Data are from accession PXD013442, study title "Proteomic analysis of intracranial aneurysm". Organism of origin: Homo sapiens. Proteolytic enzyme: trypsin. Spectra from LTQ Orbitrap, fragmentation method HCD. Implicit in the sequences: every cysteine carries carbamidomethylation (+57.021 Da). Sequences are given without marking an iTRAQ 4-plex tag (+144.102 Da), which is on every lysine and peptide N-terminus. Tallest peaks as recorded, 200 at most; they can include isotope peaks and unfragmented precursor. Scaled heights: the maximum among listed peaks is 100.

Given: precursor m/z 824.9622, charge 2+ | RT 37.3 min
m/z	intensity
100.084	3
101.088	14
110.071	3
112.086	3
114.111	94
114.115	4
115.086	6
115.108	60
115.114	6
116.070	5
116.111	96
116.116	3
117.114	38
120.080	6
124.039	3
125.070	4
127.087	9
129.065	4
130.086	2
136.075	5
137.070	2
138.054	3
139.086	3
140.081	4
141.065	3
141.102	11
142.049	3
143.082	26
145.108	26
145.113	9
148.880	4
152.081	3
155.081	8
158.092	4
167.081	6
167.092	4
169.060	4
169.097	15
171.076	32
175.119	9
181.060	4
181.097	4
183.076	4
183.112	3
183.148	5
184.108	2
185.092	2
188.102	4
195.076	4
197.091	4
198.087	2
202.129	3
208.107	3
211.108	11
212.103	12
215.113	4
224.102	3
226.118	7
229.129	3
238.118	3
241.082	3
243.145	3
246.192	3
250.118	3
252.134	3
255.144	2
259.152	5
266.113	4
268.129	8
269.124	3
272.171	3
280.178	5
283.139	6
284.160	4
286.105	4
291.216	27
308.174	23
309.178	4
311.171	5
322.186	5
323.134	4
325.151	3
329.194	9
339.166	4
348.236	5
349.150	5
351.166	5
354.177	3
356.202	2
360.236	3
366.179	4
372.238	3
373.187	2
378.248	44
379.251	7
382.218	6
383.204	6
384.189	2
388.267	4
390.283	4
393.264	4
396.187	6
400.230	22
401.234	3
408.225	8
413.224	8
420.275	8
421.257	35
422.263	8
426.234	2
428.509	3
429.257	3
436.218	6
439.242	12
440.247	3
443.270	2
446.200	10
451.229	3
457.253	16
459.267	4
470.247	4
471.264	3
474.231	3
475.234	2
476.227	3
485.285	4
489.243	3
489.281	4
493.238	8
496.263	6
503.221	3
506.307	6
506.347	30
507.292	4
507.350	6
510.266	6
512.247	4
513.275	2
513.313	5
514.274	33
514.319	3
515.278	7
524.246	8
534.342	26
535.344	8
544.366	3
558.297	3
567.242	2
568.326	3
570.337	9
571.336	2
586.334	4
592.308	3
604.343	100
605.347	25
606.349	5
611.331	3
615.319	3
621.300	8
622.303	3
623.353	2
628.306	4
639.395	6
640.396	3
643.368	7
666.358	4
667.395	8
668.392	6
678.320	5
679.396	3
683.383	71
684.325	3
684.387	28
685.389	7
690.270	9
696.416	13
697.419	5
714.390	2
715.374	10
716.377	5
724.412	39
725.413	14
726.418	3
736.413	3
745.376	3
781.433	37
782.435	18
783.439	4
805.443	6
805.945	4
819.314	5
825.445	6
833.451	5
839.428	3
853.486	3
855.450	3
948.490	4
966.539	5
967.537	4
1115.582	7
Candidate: YLIPNATQPESK [99%]
Modifications: only the fixed ones
Calculated mass: 1647.9076 Da
Precursor error: +1.4 ppm
From protein: 14-3-3 protein beta/alpha (YWHAB, P31946)
Species: Homo sapiens
Measured neutral mass: 1647.910 Da
Order not fixed by the main ion series: P4-A6, T7-Q8
Ions assigned: 114.111 tag reporter | 114.115 tag reporter | 115.108 tag reporter | 115.114 tag reporter | 116.111 tag reporter | 116.116 tag reporter | 117.114 tag reporter | 136.075 Imm-Y | 280.178 a1 | 283.139 internal-PNA | 291.216 y1 | 308.174 b1 | 309.178 b1+i | 360.236 y2-H2O | 378.248 y2 | 379.251 y2+i | 384.189 internal-PNAT | 393.264 a2 | 408.225 y6-H2O^2 | 421.257 b2 | 422.263 b2+i | 489.281 y3-H2O | 506.347 a3 | 507.292 y3 | 507.350 a3+i | 512.247 internal-PNATQ | 534.342 b3 | 535.344 b3+i | 558.297 y9^2 | 586.334 y4-H2O | 604.343 y4 | 605.347 y4+i | 606.349 y4+2i | 714.390 y5-H2O | 715.374 y5-NH3 | 716.377 y5-NH3+i | 833.451 y6 | 1115.582 y9